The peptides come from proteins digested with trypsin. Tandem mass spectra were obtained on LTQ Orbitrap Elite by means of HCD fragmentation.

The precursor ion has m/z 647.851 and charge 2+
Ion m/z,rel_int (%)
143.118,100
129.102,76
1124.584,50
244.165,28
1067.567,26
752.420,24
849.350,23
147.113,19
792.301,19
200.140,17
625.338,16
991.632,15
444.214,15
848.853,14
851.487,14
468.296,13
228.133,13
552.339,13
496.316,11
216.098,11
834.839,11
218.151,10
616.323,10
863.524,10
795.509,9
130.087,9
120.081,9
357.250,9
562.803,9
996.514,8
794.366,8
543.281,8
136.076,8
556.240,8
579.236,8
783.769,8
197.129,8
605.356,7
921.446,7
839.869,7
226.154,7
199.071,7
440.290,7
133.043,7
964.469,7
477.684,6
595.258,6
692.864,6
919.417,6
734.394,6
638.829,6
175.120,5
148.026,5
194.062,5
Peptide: (cam)-IGSEVFHHLAK (fairly high)
Modified residues: carbamidomethylation on the N-terminus; Chemical formula: C59H91N17O16; Theoretical neutral mass: 1293.6830 Da; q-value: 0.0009; Precursor neutral mass: 1293.687 Da
Fragment annotation: Imm-F (120.081), y1-H2O (129.102), y1-NH3 (130.087), a1 (143.118), y1 (147.113), a2 (200.140), y2 (218.151), b2 (228.133), b4 (444.214), y4 (468.296), b5 (543.281), y10++ (562.803), y5 (605.356), y6 (752.420), y7 (851.487), b8 (964.469), y9 (1067.567), y10 (1124.584)